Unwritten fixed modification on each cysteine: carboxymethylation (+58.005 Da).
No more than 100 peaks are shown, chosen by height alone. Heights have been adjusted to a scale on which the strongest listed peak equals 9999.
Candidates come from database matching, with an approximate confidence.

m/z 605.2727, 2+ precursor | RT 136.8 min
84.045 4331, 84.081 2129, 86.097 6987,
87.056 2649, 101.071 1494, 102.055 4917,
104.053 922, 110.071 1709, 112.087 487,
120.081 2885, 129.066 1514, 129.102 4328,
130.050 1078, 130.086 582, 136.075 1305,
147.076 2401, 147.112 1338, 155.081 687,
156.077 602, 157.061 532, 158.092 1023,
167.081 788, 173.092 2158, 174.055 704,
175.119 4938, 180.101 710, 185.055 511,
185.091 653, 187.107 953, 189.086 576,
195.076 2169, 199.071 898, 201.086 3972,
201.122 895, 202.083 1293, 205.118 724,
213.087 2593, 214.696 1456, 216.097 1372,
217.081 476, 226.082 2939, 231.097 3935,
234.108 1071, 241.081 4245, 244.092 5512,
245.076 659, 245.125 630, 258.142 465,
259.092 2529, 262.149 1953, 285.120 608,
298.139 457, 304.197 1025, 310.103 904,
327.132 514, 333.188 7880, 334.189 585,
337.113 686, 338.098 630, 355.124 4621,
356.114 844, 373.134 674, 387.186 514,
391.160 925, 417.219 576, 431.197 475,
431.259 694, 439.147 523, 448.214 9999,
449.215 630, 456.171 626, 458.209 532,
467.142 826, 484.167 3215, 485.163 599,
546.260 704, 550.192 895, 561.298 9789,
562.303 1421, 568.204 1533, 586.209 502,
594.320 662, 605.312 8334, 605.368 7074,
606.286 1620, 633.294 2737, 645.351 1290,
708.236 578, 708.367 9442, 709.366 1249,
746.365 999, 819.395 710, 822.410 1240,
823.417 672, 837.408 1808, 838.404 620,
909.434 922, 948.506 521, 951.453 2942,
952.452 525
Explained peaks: y1 = 175.119; y2 = 262.149; y3 = 333.188; y4 = 448.214; y5 = 561.298; y6 = 708.367; y7 = 837.408; y8 = 951.453; b2 = 259.092; b3 = 373.134; y1-17 = 158.092; y2-17 = 245.125; y7-18 = 819.395; b2-18 = 241.081; b3-18 = 355.124; b4-18 = 484.167; a1 = 102.055; a2 = 231.097; int EN-28 = 216.097; int EN-18 = 226.082; int EN = 244.092; int IDAS = 387.186; int NEF = 391.160; imm(E-18) = 84.045; imm(L/I) = 86.097; imm(N) = 87.056; imm(R-17) = 112.087; imm(F) = 120.081; y3 isotope = 334.189; y4 isotope = 449.215; y5 isotope = 562.303; y6 isotope = 709.366; y7 isotope = 838.404; y8 isotope = 952.452
Sequence: EENEFIDASR, 99%
Modified residues: none | Monoisotopic mass: 1208.5309 Da | Intensity explained: 56% | Bonds covered: 8 of 9 | Observed mass: 1208.531 Da | Specificity: one end was not made by the enzyme

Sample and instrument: Species listed for the study: Callithrix jacchus and Mus musculus. Conditions of this sample: health: normal; time: adult; extract: postsynaptic density fraction. Peptides were produced with trypsin as the protease. Mass spectrometer: Q Exactive HF-X. Fragmentation method: HCD.